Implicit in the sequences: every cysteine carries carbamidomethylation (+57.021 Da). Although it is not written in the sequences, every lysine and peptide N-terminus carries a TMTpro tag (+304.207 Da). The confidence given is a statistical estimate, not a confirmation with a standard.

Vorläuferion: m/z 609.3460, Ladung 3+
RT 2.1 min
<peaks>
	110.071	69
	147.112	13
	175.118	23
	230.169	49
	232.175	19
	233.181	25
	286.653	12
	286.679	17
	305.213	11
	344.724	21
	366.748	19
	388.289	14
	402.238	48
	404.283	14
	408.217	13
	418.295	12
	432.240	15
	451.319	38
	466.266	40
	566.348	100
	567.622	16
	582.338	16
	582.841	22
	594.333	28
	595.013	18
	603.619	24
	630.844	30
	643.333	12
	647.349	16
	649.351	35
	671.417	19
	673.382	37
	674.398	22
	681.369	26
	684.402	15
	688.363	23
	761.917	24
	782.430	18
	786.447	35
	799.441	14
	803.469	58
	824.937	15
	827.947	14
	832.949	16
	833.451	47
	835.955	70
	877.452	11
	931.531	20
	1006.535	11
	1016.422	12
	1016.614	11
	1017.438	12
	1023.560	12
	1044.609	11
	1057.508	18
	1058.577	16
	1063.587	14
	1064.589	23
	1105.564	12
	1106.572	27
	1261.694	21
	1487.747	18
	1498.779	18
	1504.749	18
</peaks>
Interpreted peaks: 566.348 y_2; 803.469 b_4; 402.238 b_4^2+; 466.266 b_5^2+; 451.319 y_1; 786.447 b_4-NH3; 630.844 b_8^2+; 681.369 y_3; 688.363 b_9^2+; 344.724 b_3^2+; 931.531 b_5; 671.417 b_3-NH3; 782.430 y_4; 286.679 b_2-NH3^2+; 1023.560 y_6; 1016.614 a_6; 305.213 whole tag; 1044.609 b_6; 1006.535 y_6-NH3
Ranking:
  RQVDQLTN(deam)DK 99%
Calculated mass: 1825.0191 Da | Intensity explained: 36% | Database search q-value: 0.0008 | Protein: Vimentin (VIM, P08670) | Location: 159-168

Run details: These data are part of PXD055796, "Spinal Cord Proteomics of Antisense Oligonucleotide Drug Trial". The biological source of the sample is Homo sapiens. Conditions of this sample: run type: fraction series; material: spinal cord tissue; extract: high-pH reversed-phase peptide fraction; fraction: 60. Digestion of the proteins employed trypsin. Mass spectrometer Orbitrap Astral, fragmentation HCD.